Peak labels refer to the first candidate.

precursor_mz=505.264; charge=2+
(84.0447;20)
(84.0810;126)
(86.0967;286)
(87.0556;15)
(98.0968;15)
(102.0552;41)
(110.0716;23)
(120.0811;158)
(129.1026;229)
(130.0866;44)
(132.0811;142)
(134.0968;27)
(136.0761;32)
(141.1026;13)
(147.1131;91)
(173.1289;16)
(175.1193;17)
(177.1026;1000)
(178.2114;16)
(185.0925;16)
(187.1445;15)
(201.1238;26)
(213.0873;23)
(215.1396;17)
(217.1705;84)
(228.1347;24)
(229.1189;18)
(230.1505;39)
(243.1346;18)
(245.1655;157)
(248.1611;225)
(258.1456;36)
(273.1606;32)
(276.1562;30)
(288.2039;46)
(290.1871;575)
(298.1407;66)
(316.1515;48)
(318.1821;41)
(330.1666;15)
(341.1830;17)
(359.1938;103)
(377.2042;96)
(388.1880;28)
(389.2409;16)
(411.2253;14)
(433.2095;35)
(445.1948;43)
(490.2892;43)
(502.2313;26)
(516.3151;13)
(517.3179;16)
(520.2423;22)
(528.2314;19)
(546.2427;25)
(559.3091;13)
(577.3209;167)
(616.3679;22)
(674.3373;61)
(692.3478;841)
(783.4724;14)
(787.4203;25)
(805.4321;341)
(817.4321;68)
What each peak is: y1 +K 147.1131; y2 +E 276.1562; y3 +T 377.2042; y4 +I 490.2892; y5 +S 577.3209; b3 +(ac)-FDK 433.2095; b4 +S 520.2423; y1-H2O 129.1026; y1-NH3 130.0866; y2-H2O 258.1456; y3-H2O 359.1938; y5-H2O 559.3091; b4-H2O 502.2313; imm(E-H2O) 84.0447; imm(K-NH3) 84.0810; imm(L/I) 86.0967; imm(E) 102.0552; imm(F) 120.0811
Best hit: (ac)-FDKSITEK, probability 0.55 / (ac)-FKDSITEK, probability 0.45
The order of two neighbouring residues is in doubt.
Precursor neutral mass: 1008.513 Da

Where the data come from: Sample organism: Borreliella burgdorferi. The sample: run type: fraction series; strain: B31-5A4; extract: total proteome, high pH reversed-phase fractionation; fraction: fraction 11.